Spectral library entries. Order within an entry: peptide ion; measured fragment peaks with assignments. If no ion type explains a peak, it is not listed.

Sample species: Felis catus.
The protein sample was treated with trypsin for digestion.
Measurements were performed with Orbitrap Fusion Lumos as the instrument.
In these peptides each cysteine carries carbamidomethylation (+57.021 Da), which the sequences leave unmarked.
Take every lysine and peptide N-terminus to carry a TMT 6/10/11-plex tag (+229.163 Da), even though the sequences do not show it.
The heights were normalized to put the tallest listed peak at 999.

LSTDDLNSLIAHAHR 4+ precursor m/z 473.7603
-----
110.071/75 <immonium H>
173.128/92 <int SL-CO>
174.087/53 <int NS-CO>
175.118/174 <y1>
201.122/147 <int SL>
202.081/95 <int NS>
209.102/83 <int AH>
230.170/164 <tag ion>
260.640/138 <y4 2+>
296.158/121 <y5 2+>
297.155/68 <int LNS-H2O>
312.177/107 <y2>
315.165/116 <int LNS>
315.259/80 <a1>
343.254/240 <b1>
352.700/108 <y6 2+>
383.214/189 <y3>
409.243/67 <y7 2+>
412.275/79 <b2-H2O>
430.285/221 <b2>
452.759/103 <y8 2+>
501.268/78 <y9-NH3 2+>
509.780/101 <y9 2+>
513.323/147 <b3-H2O>
520.273/323 <y4>
531.333/135 <b3>
591.310/581 <y5>
646.360/331 <b4>
704.395/426 <y6>
743.377/64 <b5-H2O>
761.387/999 <b5>
817.478/83 <y7>
874.472/73 <b6>
-----
Estimated probability: 0.99

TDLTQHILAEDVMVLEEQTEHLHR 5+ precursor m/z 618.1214
-----
104.053/144 <immonium M>
110.071/486 <immonium H>
175.119/177 <y1>
230.170/238 <tag ion>
312.178/132 <y2>
463.251/534 <b6 2+>
464.241/276 <y11 3+>
519.793/501 <b7 2+>
576.335/168 <b8 2+>
589.781/157 <y9 2+>
611.855/227 <b9 2+>
646.322/180 <y10 2+>
676.374/141 <b10 2+>
733.888/999 <b11 2+>
783.424/249 <b12 2+>
788.435/130 <b5>
-----
Estimated probability: 0.99